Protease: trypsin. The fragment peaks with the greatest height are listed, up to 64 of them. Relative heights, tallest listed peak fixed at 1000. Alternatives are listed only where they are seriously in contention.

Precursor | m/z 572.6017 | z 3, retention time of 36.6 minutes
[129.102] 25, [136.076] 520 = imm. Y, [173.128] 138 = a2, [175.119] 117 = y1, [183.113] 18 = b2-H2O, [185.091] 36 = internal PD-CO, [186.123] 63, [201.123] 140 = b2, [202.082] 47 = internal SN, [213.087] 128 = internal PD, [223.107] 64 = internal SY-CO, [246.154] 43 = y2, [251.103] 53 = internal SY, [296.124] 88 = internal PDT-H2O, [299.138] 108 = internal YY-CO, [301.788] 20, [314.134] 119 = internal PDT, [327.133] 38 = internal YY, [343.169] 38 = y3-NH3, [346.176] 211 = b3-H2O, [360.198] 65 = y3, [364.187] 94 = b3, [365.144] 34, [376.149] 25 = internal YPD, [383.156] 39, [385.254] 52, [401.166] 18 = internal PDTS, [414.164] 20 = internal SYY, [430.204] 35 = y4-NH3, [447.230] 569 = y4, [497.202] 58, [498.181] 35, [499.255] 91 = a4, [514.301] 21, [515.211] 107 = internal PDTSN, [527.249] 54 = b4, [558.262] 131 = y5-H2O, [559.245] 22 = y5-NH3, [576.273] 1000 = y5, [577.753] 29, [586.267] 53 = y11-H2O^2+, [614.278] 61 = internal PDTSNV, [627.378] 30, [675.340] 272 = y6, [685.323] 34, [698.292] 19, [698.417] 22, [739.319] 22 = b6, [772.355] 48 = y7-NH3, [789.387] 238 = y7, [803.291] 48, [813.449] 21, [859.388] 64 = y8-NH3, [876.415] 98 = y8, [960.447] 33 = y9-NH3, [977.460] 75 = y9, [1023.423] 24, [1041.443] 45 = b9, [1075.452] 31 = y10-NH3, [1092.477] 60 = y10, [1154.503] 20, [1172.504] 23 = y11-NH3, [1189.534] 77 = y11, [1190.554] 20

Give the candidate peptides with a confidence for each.
ISYYPDTSNVESNAR - secure
Likely also present: AM[+15.9949]HSSTGDVDALEPLR, charge 3, m/z 572.27; its peaks: 385.254 = y3, 514.301 = y4, 627.378 = y5, 698.417 = y6, 803.291 = b8, 813.449 = y7